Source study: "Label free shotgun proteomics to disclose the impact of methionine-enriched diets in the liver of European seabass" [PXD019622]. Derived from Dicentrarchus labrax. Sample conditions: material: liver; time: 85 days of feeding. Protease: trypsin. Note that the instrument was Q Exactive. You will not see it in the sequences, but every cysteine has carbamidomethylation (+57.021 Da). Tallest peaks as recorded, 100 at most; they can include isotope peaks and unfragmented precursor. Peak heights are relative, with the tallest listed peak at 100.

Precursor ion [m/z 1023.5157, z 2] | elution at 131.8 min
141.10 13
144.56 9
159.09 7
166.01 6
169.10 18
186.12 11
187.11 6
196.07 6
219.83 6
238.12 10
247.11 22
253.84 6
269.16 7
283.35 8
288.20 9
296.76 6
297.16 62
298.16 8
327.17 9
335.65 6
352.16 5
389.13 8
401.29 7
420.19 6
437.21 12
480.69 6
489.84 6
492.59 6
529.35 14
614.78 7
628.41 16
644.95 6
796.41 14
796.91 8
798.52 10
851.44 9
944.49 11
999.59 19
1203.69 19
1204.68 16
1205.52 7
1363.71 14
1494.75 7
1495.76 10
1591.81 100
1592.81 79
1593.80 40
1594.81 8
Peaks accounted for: [(288.20, "y_2"), (401.29, "y_3"), (529.35, "y_4"), (628.41, "y_5"), (798.52, "y_7"), (999.59, "y_9"), (1203.69, "y_11"), (1363.71, "y_12"), (1494.75, "y_13"), (1591.81, "y_14"), (796.41, "y_14^2"), (944.49, "y_17^2"), (327.17, "b_4"), (851.44, "y_15-18^2"), (238.12, "b_3-18"), (437.21, "b_5-18"), (141.10, "int. PA-28"), (169.10, "int. PA"), (297.16, "int. PAQ"), (389.13, "int. PMC"), (420.19, "int. FSNA"), (298.16, "int. PAQ+i"), (796.91, "y_14^2+i"), (1204.68, "y_11+i"), (1592.81, "y_14+i"), (1593.80, "y_14+2i"), (1594.81, "y_14+3i")]
Best candidate: GTPAQPMCGFSNAVVQILR
Probability correct: 99%
PTMs: only the fixed ones
Explained intensity: 77%
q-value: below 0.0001
From protein: Glutaredoxin-related protein 5, mitochondrial (glrx5, A0A8C4H2B4)
Location: 60-78
Neutral mass: 2045.017 Da